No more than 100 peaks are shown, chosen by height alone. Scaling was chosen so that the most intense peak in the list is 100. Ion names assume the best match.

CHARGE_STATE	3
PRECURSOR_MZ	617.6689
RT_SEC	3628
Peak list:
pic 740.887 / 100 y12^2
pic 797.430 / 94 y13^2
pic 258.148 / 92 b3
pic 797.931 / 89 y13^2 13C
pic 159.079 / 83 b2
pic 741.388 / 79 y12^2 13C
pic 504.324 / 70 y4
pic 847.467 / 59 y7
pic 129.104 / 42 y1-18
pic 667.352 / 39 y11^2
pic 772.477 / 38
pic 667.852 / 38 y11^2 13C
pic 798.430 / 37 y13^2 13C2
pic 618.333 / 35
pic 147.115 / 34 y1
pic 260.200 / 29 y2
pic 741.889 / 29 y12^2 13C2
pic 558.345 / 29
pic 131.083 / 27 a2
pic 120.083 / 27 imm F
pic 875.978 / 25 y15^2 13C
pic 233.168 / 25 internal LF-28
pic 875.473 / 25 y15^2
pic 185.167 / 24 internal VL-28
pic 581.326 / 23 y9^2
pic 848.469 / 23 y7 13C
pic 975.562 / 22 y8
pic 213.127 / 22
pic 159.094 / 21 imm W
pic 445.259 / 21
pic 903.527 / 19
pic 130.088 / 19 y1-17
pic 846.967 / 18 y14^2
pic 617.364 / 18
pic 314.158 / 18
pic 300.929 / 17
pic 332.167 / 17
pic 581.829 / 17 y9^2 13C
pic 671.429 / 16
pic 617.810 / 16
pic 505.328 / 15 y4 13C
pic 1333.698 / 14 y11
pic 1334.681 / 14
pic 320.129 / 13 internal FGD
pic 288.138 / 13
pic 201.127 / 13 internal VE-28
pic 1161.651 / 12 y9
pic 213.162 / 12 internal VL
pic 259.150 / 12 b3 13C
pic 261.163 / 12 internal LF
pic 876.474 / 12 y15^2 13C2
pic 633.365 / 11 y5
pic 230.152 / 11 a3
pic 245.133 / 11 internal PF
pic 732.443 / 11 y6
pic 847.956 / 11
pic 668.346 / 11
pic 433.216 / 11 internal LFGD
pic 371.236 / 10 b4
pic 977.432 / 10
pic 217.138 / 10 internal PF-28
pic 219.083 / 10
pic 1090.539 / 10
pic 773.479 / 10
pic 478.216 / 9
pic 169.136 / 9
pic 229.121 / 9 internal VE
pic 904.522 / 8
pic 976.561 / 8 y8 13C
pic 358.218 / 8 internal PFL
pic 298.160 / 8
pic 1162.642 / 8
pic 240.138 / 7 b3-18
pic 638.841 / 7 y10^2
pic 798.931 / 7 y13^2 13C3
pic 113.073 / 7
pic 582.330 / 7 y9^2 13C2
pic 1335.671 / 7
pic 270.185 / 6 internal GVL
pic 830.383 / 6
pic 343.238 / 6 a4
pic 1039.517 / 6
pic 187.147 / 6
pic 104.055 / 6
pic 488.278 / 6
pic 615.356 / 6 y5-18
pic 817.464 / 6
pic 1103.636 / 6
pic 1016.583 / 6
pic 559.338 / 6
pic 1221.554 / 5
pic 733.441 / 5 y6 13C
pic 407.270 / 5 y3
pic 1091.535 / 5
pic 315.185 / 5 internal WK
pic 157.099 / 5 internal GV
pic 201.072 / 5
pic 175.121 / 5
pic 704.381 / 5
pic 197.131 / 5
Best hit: TGVLFGDWKDVEPFLK [confident]
Mods: none
Elemental formula: C89H131N19O24
Error: +12.6 ppm
Backbone bonds with an ion: 15 of 15
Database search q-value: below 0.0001
From protein: 2,3,4,5-tetrahydropyridine-2,6-dicarboxylate N-acetyltransferase (dapD, A0A2R8A1P9)
Location: 44-59
Observed mass: 1849.985 Da

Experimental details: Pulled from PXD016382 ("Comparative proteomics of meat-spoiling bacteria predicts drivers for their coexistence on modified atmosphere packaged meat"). Experimental condition: material: bacterial cells; medium: meat simulation medium; time: exponential growth phase. The proteins underwent trypsin digestion. For these measurements the instrument was Q Exactive HF-X and fragmentation was done by HCD.